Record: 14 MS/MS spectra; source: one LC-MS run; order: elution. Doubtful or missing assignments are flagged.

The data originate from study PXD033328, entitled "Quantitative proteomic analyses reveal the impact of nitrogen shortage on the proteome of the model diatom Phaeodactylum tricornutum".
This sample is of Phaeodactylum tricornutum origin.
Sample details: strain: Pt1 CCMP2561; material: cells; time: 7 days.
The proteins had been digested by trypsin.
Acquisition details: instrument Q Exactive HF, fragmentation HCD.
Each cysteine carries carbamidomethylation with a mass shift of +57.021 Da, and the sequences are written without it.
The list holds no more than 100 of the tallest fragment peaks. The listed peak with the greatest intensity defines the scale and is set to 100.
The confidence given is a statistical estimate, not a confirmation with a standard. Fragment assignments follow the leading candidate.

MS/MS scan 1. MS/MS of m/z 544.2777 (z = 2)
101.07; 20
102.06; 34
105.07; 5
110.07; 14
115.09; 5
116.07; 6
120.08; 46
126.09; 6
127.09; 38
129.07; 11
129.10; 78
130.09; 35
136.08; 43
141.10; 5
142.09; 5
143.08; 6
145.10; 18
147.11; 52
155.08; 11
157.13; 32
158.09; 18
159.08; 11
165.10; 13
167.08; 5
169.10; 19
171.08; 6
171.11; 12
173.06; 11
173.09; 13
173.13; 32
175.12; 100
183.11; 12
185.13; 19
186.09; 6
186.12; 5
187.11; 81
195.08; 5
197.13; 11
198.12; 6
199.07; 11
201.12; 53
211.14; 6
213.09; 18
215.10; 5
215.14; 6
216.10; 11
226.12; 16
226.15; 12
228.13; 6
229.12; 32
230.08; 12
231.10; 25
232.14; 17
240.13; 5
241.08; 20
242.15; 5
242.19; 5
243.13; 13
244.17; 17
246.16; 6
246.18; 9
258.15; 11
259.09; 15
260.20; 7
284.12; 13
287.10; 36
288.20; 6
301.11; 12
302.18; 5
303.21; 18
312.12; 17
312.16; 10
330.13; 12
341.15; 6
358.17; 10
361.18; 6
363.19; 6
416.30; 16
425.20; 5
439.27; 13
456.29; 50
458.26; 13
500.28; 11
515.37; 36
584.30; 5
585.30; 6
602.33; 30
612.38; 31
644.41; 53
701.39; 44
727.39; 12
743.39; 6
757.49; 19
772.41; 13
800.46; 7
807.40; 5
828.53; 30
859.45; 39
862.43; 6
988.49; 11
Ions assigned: y1 +R (175.12), y2 +I (288.20), y4 +PA (456.29), y6 +GV (612.38), y7 +C (772.41), y8 +S (859.45), y9 +E (988.49), b2 +VE (229.12), y1-NH3 (158.09), y4-NH3 (439.27), a2 (201.12), Imm-E (102.06)
Matches:
- VESCGVPAIR 0.90
Matched intensity: 22%; Order not shown by the fragments: G5-V6, P7-A8
Further peaks fit a co-eluting peptide: EEALEVIKR, charge 2, m/z 543.81; its peaks: b2 (259.09), y2 (303.21), b3 (330.13), y3 (416.30), y4 (515.37), y5 (644.41), y6 (757.49), y7 (828.53)

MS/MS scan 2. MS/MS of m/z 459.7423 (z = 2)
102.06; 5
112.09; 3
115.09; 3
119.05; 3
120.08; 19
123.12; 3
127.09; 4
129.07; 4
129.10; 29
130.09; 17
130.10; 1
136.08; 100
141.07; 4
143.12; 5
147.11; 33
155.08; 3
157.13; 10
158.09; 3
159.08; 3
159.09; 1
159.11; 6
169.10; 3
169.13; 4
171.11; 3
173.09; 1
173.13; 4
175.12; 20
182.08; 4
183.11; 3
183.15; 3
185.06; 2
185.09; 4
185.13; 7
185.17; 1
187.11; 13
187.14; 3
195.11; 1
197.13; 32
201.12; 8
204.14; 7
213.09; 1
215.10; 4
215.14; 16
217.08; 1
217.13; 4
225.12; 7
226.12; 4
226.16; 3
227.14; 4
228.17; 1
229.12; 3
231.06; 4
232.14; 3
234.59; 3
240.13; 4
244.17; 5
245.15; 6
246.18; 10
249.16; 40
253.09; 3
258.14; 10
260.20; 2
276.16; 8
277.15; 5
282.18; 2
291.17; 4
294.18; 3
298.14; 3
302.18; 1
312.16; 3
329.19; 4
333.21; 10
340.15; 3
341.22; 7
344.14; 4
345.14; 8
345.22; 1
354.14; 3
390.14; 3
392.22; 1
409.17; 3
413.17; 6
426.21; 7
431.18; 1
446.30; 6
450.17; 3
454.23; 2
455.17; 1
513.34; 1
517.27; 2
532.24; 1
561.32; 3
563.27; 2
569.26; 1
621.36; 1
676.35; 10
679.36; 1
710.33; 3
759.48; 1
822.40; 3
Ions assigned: y1 +K (147.11), y2 +V (246.18), y3 +S (333.21), y4 +L (446.30), y5 +D (561.32), y6 +D (676.35), y1-H2O (129.10), y1-NH3 (130.09), y2-H2O (228.17), b2-H2O (225.12), b3-H2O (340.15), b4-H2O (455.17), a1 (102.06), a2 (215.14)
Matches:
- ELDDLSVK 0.98
Matched intensity: 23%; Order not shown by the fragments: E1-L2

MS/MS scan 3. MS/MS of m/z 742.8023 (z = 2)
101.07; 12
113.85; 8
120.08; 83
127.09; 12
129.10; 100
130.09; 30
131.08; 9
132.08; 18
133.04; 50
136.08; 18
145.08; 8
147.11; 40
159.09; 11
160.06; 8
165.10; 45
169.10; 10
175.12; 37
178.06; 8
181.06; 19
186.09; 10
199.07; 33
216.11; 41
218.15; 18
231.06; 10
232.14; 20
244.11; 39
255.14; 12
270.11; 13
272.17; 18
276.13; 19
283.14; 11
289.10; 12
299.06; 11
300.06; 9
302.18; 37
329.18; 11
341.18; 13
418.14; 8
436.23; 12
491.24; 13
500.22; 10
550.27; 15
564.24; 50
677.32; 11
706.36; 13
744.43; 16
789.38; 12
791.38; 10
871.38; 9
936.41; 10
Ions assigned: y1 +K (147.11), y2 +A (218.15), y5 +GCE (564.24), b2 +GW (244.11), y1-H2O (129.10), y1-NH3 (130.09), y3-H2O (329.18), a2 (216.11), internal CQE (418.14), Imm-Q (101.07), Imm-C(cam) (133.04), Imm-W (159.09)
Matches:
- GWCQEM(ox)LGCEAK 0.85
Matched intensity: 39%; Order not shown by the fragments: G1-W2, C3-L7, G8-E10

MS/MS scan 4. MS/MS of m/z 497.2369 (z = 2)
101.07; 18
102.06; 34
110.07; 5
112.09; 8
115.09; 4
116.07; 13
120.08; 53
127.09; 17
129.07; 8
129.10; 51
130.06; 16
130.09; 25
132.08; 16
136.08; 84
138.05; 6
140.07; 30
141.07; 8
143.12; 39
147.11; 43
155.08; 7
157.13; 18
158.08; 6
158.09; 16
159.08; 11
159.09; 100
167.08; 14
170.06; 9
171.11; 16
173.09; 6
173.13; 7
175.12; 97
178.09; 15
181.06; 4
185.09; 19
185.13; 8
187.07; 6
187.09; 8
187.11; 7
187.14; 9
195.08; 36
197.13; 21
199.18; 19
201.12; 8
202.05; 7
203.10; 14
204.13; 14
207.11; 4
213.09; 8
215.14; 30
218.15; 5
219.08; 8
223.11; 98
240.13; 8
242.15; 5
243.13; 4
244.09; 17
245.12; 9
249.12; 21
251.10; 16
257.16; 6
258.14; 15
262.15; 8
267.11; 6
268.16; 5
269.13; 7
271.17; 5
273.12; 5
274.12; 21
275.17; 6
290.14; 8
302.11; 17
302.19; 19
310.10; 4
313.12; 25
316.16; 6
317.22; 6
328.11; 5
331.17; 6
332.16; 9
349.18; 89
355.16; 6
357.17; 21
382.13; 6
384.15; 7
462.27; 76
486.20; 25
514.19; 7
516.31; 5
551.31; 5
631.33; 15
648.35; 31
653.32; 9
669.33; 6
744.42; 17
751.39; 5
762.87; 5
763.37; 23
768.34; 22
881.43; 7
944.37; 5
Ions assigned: y1 +R (175.12), y2 +S (262.15), y3 +S (349.18), y4 +L (462.27), y5 +W (648.35), y6 +D (763.37), y1-NH3 (158.09), y2-NH3 (245.12), y3-H2O (331.17), y3-NH3 (332.16), y5-NH3^2 (316.16), b2-H2O (213.09), b3-H2O (328.11), b4-H2O (514.19), a1 (102.06), a2 (203.10), Imm-R-NH3 (112.09), Imm-W (159.09)
Matches:
- ETDWLSSR 0.98
Matched intensity: 30%; Order not shown by the fragments: E1-T2

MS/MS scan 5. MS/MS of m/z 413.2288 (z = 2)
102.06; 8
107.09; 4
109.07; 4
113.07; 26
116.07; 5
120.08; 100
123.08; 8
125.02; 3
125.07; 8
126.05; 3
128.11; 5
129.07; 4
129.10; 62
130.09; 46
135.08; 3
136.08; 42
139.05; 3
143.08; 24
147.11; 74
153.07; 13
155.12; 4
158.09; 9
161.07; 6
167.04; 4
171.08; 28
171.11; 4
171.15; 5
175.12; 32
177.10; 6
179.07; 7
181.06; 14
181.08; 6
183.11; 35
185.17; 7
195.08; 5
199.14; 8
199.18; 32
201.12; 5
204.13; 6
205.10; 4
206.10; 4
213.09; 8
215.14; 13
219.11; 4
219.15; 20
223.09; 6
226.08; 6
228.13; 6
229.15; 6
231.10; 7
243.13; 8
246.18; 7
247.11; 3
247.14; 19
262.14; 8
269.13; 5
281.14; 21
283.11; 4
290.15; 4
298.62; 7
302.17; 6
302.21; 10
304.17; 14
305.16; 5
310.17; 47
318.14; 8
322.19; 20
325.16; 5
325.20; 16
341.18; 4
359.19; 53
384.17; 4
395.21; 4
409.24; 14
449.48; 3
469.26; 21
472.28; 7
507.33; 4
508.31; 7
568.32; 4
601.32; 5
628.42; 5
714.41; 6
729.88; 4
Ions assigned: none
Matches: none found

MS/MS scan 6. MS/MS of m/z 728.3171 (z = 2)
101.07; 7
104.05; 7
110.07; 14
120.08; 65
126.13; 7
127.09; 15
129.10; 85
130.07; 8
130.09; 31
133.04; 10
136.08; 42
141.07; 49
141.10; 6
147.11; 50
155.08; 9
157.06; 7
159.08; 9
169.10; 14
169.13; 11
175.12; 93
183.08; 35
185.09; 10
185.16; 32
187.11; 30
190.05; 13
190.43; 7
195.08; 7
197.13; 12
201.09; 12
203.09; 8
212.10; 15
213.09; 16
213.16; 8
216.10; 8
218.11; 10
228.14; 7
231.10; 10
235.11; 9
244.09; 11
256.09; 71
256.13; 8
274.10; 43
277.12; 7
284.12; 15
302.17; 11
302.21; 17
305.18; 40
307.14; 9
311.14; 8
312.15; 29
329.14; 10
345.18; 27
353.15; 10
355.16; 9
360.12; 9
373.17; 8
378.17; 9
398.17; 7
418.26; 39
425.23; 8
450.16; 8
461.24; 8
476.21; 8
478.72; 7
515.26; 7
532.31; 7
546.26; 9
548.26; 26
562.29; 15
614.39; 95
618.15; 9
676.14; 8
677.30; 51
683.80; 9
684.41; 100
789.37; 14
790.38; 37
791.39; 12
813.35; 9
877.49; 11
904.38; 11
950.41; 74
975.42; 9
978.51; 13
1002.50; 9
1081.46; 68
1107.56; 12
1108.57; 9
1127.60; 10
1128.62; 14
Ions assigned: none
Matches: unidentified

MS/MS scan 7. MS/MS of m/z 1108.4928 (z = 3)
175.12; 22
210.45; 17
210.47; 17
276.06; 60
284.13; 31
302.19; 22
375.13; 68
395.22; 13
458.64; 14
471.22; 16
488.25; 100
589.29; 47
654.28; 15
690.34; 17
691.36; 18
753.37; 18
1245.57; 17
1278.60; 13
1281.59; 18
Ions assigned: y1 +R (175.12), y4 +PTD (488.25), y5 +T (589.29), y6 +T (690.34), y12 (1281.59), b2 +DC (276.06), b3 +V (375.13), y4-NH3 (471.22)
Matches:
- DCVLTTVTTGDTEDSTTSSASTSNTTTTPTDR 0.60

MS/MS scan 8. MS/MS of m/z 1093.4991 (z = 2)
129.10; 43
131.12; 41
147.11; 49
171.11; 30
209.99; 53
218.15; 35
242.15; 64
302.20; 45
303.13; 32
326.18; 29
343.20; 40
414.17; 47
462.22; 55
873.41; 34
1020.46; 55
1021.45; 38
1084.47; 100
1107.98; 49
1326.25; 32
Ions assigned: y1 +K (147.11), y2 +A (218.15), y4 +ED (462.22), y9 (1084.47), b2 +IQ (242.15), b3 +T (343.20), y1-H2O (129.10), internal TNS (303.13)
Matches:
- IQTNSESGSVVFDM(ox)NVEDAK 0.90
Matched intensity: 48%; Order not shown by the fragments: I1-Q2, N4-V11, F12-V16, E17-D18

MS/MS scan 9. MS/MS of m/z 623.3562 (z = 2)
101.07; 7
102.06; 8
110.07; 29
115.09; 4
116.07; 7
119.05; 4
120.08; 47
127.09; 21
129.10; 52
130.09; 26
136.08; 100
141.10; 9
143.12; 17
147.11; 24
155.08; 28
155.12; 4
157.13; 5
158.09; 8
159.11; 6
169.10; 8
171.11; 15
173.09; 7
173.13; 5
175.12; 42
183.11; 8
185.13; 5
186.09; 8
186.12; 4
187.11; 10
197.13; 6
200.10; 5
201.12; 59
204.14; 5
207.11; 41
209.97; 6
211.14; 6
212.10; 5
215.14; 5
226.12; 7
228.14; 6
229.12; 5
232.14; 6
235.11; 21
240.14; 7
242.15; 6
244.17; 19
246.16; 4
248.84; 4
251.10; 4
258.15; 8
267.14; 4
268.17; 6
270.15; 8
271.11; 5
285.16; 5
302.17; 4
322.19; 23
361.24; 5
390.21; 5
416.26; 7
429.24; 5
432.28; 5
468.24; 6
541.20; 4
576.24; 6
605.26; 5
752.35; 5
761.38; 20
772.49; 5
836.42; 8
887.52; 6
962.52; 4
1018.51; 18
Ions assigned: y1 +K (147.11), y3 +IT (361.24), y4 +A (432.28), y7 +IQV (772.49), y8 +D (887.52), b2 +VS (187.11), y1-H2O (129.10), y1-NH3 (130.09), b2-H2O (169.10), b3-H2O (270.15), a2 (159.11), Imm-Q (101.07)
Matches:
- VSTADIQVAITK 0.90
Matched intensity: 18%; Order not shown by the fragments: V1-S2, T3-A4, I6-V8, I10-T11

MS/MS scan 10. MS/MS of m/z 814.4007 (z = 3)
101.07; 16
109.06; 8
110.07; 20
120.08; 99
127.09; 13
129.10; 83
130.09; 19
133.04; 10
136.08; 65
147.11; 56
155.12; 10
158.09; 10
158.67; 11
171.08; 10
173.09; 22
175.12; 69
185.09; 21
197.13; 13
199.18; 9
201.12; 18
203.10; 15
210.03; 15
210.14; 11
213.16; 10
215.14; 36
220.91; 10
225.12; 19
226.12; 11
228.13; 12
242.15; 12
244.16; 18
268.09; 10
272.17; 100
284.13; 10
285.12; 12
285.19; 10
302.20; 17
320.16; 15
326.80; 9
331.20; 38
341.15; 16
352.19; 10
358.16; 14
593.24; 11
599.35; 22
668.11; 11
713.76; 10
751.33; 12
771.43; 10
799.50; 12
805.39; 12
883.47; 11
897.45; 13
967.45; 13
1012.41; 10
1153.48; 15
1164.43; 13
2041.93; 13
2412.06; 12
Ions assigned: none
Matches: no confident match

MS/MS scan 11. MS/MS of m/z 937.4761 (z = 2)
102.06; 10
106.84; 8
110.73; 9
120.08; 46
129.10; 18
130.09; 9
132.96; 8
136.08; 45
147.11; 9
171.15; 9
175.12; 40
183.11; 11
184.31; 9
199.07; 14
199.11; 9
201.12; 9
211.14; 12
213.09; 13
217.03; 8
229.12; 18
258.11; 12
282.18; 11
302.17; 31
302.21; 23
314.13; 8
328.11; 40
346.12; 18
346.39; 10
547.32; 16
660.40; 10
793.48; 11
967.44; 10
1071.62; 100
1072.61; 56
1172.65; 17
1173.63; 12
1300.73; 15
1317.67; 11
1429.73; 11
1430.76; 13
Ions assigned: y1 +R (175.12), y5 (547.32), y6 +I (660.40), y10 (1071.62), y11 +T (1172.65), y12 +Q (1300.73), y13 +E (1429.73), b3 +ESE (346.12), b2-H2O (199.07), b3-H2O (328.11), a1 (102.06), internal TTV (302.17)
Matches:
- ESEVEQTPSNLITTVAR 0.90
Matched intensity: 43%; Order not shown by the fragments: E1-E3, P8-L11, T13-A16

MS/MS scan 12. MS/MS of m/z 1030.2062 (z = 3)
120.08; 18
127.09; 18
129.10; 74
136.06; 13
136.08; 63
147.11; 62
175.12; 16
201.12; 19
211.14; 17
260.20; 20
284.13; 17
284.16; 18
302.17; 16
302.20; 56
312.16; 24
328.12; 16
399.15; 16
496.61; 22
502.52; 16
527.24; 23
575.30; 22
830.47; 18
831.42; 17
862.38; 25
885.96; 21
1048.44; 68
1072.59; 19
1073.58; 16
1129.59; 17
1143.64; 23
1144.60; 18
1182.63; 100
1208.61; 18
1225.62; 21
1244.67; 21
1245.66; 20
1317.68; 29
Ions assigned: none
Matches: none found

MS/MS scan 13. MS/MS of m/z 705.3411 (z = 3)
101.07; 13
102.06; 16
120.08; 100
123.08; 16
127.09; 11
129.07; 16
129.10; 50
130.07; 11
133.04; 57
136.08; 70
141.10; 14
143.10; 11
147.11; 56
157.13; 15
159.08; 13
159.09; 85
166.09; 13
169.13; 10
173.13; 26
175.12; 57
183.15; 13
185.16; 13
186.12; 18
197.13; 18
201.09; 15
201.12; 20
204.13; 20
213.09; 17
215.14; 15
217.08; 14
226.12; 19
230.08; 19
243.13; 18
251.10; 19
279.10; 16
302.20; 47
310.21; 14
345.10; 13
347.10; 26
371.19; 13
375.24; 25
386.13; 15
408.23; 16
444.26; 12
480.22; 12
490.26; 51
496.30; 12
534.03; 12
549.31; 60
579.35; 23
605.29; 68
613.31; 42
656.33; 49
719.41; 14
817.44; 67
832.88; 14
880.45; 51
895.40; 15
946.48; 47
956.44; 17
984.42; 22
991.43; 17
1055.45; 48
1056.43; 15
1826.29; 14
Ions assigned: y1 +R (175.12), y3 +SL (375.24), y4 +D (490.26), y5 +D (605.29), y7 +LV (817.44), y8 +E (946.48), b9 (984.42), b10 +A (1055.45), internal GALE (371.19), Imm-E (102.06)
Matches:
- VM(ox)DEHDAIGALELVDDSLR 0.90
Matched intensity: 23%; Order not shown by the fragments: V1-G9, L13-V14, S17-L18

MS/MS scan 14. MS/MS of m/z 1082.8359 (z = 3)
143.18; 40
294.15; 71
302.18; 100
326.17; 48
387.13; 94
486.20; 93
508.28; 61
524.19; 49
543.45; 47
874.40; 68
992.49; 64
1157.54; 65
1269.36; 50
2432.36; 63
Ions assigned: y2 +M(ox)K (294.15), y4 +TI (508.28), y10 (1157.54), b3 +CPE (387.13), b4 +V (486.20), b7 +LFQ (874.40), internal PEV (326.17)
Matches:
- CPEVLFQPNLCGLEM(ox)DGIADSTFQTIM(ox)K 0.60